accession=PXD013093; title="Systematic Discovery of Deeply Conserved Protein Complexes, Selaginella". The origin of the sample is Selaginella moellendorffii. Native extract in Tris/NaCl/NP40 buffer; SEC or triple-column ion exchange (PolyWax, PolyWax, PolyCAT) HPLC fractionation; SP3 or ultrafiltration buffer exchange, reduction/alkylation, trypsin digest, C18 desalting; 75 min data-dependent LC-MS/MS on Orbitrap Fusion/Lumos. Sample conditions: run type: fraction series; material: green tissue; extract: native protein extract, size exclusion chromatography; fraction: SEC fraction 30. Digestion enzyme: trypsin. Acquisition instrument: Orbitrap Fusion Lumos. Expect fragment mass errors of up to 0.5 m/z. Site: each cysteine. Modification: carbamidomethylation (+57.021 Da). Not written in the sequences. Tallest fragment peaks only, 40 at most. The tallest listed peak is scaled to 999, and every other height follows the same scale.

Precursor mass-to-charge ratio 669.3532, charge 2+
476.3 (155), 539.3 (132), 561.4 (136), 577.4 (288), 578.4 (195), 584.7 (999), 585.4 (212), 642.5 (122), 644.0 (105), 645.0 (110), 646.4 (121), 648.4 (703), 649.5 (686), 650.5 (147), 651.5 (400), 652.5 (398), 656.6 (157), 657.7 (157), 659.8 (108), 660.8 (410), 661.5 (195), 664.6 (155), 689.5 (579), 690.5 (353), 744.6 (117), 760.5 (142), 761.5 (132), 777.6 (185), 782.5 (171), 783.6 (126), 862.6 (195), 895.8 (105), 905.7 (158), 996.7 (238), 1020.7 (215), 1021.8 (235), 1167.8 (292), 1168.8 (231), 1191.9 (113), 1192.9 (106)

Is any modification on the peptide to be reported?
Negative.

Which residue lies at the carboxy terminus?
Lysine (K)

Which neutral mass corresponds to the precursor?
Computed: 1336.692 Da. Method: (m/z − 1.00728) × 2.

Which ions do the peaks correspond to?
476.3 y4+ | 577.4 y5+ +T | 664.6 y6+ +S | 777.6 y7+ +L | 905.7 y8+ +Q | 1020.7 y9+ +D | 1167.8 y10+ +F | 584.7 y10++ | 561.4 b5+ | 862.6 b8+ +LST | 1191.9 b11+ +SLE | 760.5 y7-NH3+ | 656.6 b6-H2O+ | 744.6 b7-NH3+ | 660.8 precursor-H2O++ | 1168.8 y10+ iso1 | 1192.9 b11+ iso1

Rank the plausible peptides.
1. AVFDQLSTSLEK [99%]

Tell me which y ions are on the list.
y4, y5, y6, y7, y8, y9 and y10.

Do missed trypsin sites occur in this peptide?
None were missed.